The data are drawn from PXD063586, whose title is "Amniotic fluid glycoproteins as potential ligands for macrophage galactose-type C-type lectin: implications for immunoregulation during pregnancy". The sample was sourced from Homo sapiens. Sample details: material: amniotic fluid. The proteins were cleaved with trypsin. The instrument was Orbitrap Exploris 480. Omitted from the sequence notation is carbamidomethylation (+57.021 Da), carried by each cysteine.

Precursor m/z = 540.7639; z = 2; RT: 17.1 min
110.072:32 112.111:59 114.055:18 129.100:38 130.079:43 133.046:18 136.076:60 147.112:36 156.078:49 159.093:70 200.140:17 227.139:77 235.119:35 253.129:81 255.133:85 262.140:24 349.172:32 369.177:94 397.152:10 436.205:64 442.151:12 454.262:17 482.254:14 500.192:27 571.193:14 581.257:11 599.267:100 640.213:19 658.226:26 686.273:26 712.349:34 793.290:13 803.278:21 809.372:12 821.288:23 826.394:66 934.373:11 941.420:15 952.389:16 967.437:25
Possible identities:
  [+26.0157]-LDNIYSSDK 0.90
PTMs: an acetaldehyde adduct on the N-terminus; Share of listed intensity explained: 53%; Observed mass: 1079.513 Da
Peaks accounted for: a1 (112.111) | immonium Y (136.076) | y1 (147.112) | a2 (227.139) | b2 (255.133) | y2 (262.140) | y3 (349.172) | b3 (369.177) | y4 (436.205) | y5-H2O (581.257) | y5 (599.267) | y6 (712.349) | y7-NH3 (809.372) | y7 (826.394) | y8 (941.420)